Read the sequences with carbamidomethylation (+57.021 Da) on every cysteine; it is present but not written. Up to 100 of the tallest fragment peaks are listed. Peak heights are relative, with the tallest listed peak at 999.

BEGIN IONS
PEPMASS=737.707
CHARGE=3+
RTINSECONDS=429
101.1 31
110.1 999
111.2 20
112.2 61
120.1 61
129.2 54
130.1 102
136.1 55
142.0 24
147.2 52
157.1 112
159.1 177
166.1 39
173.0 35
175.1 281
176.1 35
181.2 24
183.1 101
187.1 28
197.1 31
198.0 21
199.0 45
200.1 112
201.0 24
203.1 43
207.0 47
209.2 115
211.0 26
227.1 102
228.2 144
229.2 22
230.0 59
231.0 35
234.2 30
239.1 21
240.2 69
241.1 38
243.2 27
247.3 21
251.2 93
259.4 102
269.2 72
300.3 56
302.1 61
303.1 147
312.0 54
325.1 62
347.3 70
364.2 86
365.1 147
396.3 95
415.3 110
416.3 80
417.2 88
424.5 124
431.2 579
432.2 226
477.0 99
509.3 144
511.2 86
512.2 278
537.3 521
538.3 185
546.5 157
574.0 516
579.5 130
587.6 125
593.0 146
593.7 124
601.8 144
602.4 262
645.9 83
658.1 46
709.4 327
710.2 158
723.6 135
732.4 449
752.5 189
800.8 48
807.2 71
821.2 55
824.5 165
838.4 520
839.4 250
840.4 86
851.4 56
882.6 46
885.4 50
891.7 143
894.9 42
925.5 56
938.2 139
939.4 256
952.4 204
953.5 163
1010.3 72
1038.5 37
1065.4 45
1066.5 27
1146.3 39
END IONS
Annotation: 175.1 [y1] | 303.1 [y2] | 431.2 [y3] | 546.5 [y4] | 709.4 [y5] | 938.2 [y7] | 574.0 [y9++] | 228.2 [b2] | 325.1 [b3] | 537.3 [b5] | 952.4 [b8] | 477.0 [b8++] | 1065.4 [b9] | 601.8 [b10++] | 157.1 [y1-H2O] | 593.0 [b10-H2O++] | 200.1 [a2] | 509.3 [a5] | 824.5 [y6 or b14-H2O++] | 838.4 [b7 or y13++] | 110.1 [immonium H] | 136.1 [immonium Y] | 159.1 [immonium W] | 432.2 [y3 isotope] | 538.3 [b5 isotope] | 710.2 [y5 isotope] | 1066.5 [b9 isotope]
Interpretation: RAPVIWDNIHANDYDQKR
Confidence: 99%
Mods: none
Theoretical neutral mass: 2210.0981 Da
Measured neutral mass: 2210.099 Da
Residues whose order the peaks leave open: R1-A2, V4-I5, W6-N8, N12-D13

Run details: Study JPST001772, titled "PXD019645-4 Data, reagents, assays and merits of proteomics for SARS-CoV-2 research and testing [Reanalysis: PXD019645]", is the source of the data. Enzyme used for proteolysis: trypsin. Mass spectrometer: Orbitrap Fusion Lumos. The fragment scans are low resolution (about ±0.5 m/z).